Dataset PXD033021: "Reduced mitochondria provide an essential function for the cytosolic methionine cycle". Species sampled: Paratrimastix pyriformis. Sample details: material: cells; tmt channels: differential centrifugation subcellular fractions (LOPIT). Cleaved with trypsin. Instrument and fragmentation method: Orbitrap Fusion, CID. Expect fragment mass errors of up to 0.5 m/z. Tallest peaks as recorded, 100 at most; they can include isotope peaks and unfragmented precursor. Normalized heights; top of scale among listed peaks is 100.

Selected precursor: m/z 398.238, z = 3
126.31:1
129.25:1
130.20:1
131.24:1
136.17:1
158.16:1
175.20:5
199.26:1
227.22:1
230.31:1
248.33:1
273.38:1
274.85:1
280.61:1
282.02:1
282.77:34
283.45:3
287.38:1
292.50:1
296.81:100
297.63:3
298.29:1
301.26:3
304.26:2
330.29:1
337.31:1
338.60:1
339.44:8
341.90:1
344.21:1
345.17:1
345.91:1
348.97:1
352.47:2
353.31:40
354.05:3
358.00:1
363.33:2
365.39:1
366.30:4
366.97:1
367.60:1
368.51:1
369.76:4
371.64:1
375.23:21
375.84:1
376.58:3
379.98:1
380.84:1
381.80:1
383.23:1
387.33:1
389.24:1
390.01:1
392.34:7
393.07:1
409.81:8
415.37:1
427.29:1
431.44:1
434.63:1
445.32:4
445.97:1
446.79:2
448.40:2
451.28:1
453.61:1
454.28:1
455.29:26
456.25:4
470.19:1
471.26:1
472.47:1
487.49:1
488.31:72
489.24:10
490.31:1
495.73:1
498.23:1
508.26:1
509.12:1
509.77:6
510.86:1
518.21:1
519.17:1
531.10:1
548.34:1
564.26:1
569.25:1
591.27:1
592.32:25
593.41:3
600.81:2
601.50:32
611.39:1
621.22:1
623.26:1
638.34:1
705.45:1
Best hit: [+229.1629]-APGHILAER, probability 99%
Modifications: a TMT 6/10/11-plex tag on the N-terminus
Chemical formula: C50[13C]4H90N15[15N]O14
Theoretical neutral mass: 1191.6927 Da
Bond coverage: 6 of 8
Identified fragments:
- 175.20: y1
- 304.26: y2
- 375.23: y3
- 488.31: y4
- 601.50: y5
- 369.76: y6^2
- 455.29: b3
- 592.32: b4
- 296.81: b4^2
- 353.31: b5^2
- 409.81: b6^2
- 445.32: b7^2
- 509.77: b8^2
- 392.34: precursor-18^3
- 456.25: b3 isotope
- 489.24: y4 isotope
- 593.41: b4 isotope